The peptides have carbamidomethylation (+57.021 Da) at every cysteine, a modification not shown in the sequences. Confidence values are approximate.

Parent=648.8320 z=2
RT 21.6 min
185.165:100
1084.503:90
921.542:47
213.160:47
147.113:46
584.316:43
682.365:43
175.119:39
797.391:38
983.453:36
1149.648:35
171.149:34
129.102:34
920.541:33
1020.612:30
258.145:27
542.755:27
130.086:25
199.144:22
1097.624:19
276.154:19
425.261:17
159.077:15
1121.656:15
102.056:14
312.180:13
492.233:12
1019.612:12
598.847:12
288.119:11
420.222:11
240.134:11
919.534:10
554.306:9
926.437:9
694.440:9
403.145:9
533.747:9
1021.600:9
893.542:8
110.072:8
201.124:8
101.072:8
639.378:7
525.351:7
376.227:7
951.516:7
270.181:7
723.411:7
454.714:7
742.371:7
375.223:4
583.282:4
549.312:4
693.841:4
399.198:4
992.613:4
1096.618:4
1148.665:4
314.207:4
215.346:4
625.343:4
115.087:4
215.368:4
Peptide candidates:
* LVTGEDGAELHR (confidence 99%)
Modified residues: none
Elemental formula: C54H89N17O20
Bond coverage: 10 of 11
Protein match: MoaD-like protein (Molybdopterin (MPT) synthase, small subunit chlorate resistance) (FRAAL1499, Q0RQL9)
Location: 46-57
Protein's organism: Frankia alni
Observed mass: 1295.649 Da
Order taken from the database: L1-V2
Annotation:
185.165:100 "a2"
1084.503:90 "y10"
921.542:47 "n/a"
213.160:47 "b2"
147.113:46 "n/a"
584.316:43 "n/a"
682.365:43 "y6"
175.119:39 "y1"
797.391:38 "y7"
983.453:36 "y9"
1149.648:35 "n/a"
171.149:34 "n/a"
129.102:34 "n/a"
920.541:33 "n/a"
1020.612:30 "n/a"
258.145:27 "internal-VTG"
542.755:27 "y10++"
130.086:25 "n/a"
199.144:22 "n/a"
1097.624:19 "n/a"
276.154:19 "n/a"
425.261:17 "y3"
159.077:15 "internal-TG"
1121.656:15 "n/a"
102.056:14 "Imm-E"
312.180:13 "y2"
492.233:12 "y9++"
1019.612:12 "n/a"
598.847:12 "n/a"
288.119:11 "internal-TGE"
420.222:11 "n/a"
240.134:11 "internal-VTG-H2O"
919.534:10 "n/a"
554.306:9 "y4"
926.437:9 "y8"
694.440:9 "n/a"
403.145:9 "internal-TGED"
533.747:9 "y10-H2O++"
1021.600:9 "n/a"
893.542:8 "n/a"
110.072:8 "Imm-H"
201.124:8 "internal-VT"
101.072:8 "n/a"
639.378:7 "n/a"
525.351:7 "n/a"
376.227:7 "n/a"
951.516:7 "n/a"
270.181:7 "n/a"
723.411:7 "n/a"
454.714:7 "y8-H2O++"
742.371:7 "n/a"
375.223:4 "n/a"
583.282:4 "y11-H2O++"
549.312:4 "n/a"
693.841:4 "n/a"
399.198:4 "y7++"
992.613:4 "n/a"
1096.618:4 "n/a"
1148.665:4 "n/a"
314.207:4 "b3"
215.346:4 "n/a"
625.343:4 "y5"
115.087:4 "n/a"
215.368:4 "n/a"
Probable second peptide in the scan: VVAVRPAPEVEK/2 at m/z 647.38, with 147.113 [y1]; 199.144 [b2]; 270.181 [b3]; 276.154 [y2]; 375.223 [y3]; 525.351 [b5]; 919.534 [b9]

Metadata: This sample is of Frankia alni ACN14a origin. Sample conditions: strain: ACN14a. Protein cleavage by trypsin. Recorded on Q Exactive.